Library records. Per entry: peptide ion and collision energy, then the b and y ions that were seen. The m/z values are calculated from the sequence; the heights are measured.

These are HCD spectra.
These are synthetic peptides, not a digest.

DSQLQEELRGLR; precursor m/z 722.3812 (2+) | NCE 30
175.119 18 y1
331.125 8 b3
345.224 5 y3
372.230 3 y6 2+
444.209 5 b4
500.780 2 y8 2+
557.322 3 y9 2+
572.267 1 b5
614.410 5 y5
621.352 3 y10 2+
664.868 100 y11 2+
743.452 3 y6
872.495 1 y7
1000.553 1 y8
1099.538 3 b9
1269.643 7 b11

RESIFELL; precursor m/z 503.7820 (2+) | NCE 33
132.102 18 y1
245.186 11 y2
317.171 1 b5 2+
373.183 1 b3
486.267 18 b4
633.336 23 b5
762.378 100 b6
875.462 23 b7

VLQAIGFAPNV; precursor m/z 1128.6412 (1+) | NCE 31
213.160 5 b2
232.129 7 y2
329.182 100 y3
341.218 46 b3
400.219 30 y4
412.255 73 b4
525.340 17 b5
582.361 14 b6
717.393 5 y7
729.429 19 b7
800.466 14 b8

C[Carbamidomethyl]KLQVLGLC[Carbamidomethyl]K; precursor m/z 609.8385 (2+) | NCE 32
147.113 100 y1
289.133 87 b2
307.143 79 y2
402.217 64 b3
420.228 17 y3
477.249 71 y4
529.823 26 y9 2+
590.333 52 y5
629.344 9 b5
689.401 47 y6
742.428 12 b6
799.449 29 b7
817.460 49 y7
912.534 17 b8
930.544 100 y8

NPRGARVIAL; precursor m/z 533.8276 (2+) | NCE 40
132.102 51 y1
203.139 60 y2
212.103 7 b2
326.686 78 b6 2+
368.204 20 b3
376.220 23 b7 2+
428.280 11 y8 2+
432.762 24 b8 2+
468.280 64 b9 2+
476.806 34 y9 2+
496.263 5 b5
571.393 5 y5
642.430 12 y6
699.451 100 y7
935.553 12 b9

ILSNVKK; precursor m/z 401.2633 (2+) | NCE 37
147.113 47 y1
227.175 25 b2
275.208 97 y2
374.276 22 y3
488.319 13 y4
575.351 100 y5
688.435 58 y6